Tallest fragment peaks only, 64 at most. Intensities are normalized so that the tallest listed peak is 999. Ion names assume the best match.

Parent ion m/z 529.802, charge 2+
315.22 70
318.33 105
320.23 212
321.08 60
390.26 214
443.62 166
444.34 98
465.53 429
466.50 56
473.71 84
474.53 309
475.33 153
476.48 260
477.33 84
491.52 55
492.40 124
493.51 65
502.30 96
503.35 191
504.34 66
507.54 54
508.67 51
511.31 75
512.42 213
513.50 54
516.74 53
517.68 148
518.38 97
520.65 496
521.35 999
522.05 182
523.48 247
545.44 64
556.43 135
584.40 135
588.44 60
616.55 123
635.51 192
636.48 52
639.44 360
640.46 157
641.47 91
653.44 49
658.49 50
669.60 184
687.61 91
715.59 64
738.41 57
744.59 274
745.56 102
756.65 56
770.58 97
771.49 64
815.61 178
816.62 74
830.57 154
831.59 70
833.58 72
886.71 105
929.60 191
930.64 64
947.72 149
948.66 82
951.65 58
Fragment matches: b4 at 315.22, y3 at 390.26, y4 at 503.35, y4 isotope at 504.34, precursor-H2O^2+ at 520.65, b7 at 556.43, y5 at 616.55, b8 at 669.60, y6 at 687.61, b9-H2O at 738.41, y7 at 744.59, y7 isotope at 745.56, b9 at 756.65, y8 at 815.61, y8 isotope at 816.62, y9 at 886.71
Peptide candidates:
- TAAAGALISQR	99%
Mods: none
Chemical formula: C44H79N15O15
Calculated monoisotopic mass: 1057.5880 Da
Share of listed intensity explained: 26%
Cleavages seen: 8 of 10
Neutral mass: 1057.589 Da
Order not fixed by the main ion series: T1-A2, Q10-R11

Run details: The biological source of the sample is Selaginella moellendorffii. Experimental condition: run type: fraction series; material: green tissue; extract: native protein extract, size exclusion chromatography; fraction: SEC fraction 05. Peptides were produced with trypsin as the protease. Mass spectrometer used: Orbitrap Fusion Lumos. Fragment masses are of low resolution, good to about 0.5 m/z.